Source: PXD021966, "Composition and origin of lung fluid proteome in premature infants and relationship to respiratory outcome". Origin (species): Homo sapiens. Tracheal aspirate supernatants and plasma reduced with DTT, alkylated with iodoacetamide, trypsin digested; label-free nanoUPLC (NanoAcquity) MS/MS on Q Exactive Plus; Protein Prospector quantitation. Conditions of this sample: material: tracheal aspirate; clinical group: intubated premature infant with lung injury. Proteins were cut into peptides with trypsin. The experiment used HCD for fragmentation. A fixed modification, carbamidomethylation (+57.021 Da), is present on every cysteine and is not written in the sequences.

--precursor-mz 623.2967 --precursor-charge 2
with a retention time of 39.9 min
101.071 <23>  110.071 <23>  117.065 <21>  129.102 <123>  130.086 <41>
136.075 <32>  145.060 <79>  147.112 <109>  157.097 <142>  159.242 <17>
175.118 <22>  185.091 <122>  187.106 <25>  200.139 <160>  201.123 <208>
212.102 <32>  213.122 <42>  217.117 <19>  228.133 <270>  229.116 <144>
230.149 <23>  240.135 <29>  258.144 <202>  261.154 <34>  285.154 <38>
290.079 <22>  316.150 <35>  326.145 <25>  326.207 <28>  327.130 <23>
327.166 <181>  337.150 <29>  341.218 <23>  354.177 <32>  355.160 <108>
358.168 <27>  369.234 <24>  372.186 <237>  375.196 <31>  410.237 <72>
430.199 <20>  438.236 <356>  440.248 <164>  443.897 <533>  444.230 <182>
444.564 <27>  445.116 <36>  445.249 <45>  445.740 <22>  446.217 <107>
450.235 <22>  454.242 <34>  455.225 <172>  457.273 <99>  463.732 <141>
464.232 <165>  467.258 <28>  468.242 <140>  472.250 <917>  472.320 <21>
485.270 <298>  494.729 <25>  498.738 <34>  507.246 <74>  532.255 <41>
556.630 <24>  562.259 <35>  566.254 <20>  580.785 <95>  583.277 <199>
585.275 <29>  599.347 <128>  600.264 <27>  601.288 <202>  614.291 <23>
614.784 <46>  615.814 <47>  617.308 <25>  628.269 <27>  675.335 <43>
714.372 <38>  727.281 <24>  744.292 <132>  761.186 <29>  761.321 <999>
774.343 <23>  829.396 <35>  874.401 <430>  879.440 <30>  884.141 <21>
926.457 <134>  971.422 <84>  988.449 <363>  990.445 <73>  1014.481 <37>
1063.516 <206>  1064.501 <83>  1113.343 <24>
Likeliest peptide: SGLNLCEPNNK
Estimated confidence: secure
Mods: only the fixed ones | Molecular formula: C50H84N16O19S | Precursor mass error: -2.5 ppm | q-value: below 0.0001 | Protein: Serotransferrin (TF, P02787) | Organism: Homo sapiens | Measured neutral mass: 1244.579 Da | Termini: one end was not made by the enzyme | Order not shown by the fragments: S1-G2
Explained peaks: 147.112 (y1); 261.154 (y2); 375.196 (y3); 472.250 (y4); 601.288 (y5); 761.321 (y6); 874.401 (y7); 988.449 (y8); 494.729 (y8++); 145.060 (b2); 258.144 (b3); 372.186 (b4); 485.270 (b5); 774.343 (b7); 129.102 (y1-H2O); 130.086 (y1-NH3); 358.168 (y3-NH3); 455.225 (y4-NH3); 583.277 (y5-H2O); 744.292 (y6-NH3); 971.422 (y8-NH3); 240.135 (b3-H2O); 354.177 (b4-H2O); 355.160 (b4-NH3); 467.258 (b5-H2O); 468.242 (b5-NH3); 628.269 (b6-NH3); 117.065 (a2); 230.149 (a3); 457.273 (a5); 614.291 (prec-H2O++); 614.784 (prec-NH3++); 200.139 (int. LN-CO); 212.102 (int. PN); 228.133 (int. LN); 285.154 (int. GLN); 290.079 (int. CE); 326.145 (int. PNN); 341.218 (int. LNL)